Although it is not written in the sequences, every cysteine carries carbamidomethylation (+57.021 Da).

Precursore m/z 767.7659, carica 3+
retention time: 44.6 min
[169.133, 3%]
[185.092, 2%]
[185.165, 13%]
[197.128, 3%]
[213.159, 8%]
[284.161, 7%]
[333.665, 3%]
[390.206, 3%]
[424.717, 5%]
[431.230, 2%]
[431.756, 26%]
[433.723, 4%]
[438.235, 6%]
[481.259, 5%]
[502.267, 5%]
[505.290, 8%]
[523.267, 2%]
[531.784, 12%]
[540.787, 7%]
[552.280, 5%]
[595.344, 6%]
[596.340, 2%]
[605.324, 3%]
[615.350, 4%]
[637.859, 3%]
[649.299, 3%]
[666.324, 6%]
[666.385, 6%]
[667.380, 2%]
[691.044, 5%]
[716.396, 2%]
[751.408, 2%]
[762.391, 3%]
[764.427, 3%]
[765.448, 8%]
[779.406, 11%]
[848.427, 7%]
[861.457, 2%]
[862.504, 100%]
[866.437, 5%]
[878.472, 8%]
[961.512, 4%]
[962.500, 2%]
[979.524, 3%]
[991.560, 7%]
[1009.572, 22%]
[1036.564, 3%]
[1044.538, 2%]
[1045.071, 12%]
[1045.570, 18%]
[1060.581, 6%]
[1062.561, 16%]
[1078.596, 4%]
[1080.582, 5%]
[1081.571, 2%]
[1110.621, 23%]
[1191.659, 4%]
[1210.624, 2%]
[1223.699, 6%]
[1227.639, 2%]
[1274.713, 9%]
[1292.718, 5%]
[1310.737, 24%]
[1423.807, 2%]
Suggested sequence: VLPSGPVNNISLTFPVAYAITK
Confidence in the match: 99%
Modified residues: none | Elemental formula: C108H173N25O30 | Calculated monoisotopic mass: 2300.2780 Da | Error: -0.9 ppm | Share of listed intensity explained: 72% | Bonds covered: 11 of 21 | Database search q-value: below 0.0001 | Species: Ferrimicrobium acidiphilum | Peptide ends: one end was not made by the enzyme
Ion assignments: 595.34 (y5), 666.39 (y6), 765.45 (y7), 862.50 (y8), 431.76 (y8(2+)), 1009.57 (y9), 505.29 (y9(2+)), 1110.62 (y10), 1223.70 (y11), 1310.74 (y12), 1423.81 (y13), 1045.07 (y20(2+)), 213.16 (b2), 764.43 (b8), 878.47 (b9), 991.56 (b10), 1078.60 (b11), 1191.66 (b12), 1292.72 (b13), 1036.56 (y20-NH3(2+)), 861.46 (b9-NH3), 1060.58 (b11-H2O), 1274.71 (b13-H2O), 185.17 (a2), 169.13 (int. PV-CO), 185.09 (int. PS), 197.13 (int. PV), 431.23 (int. PVAY), 438.24 (int. PSGPV), 502.27 (int. PVAYA), 552.28 (int. PSGPVN), 615.35 (int. PVAYAI), 1045.57 (y20(2+) M+1)

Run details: The sample derives from Ferrimicrobium acidiphilum DSM 19497. Sample conditions: strain: DSM 19497; material: cells. The protease here was trypsin. Measured on Orbitrap Fusion (HCD).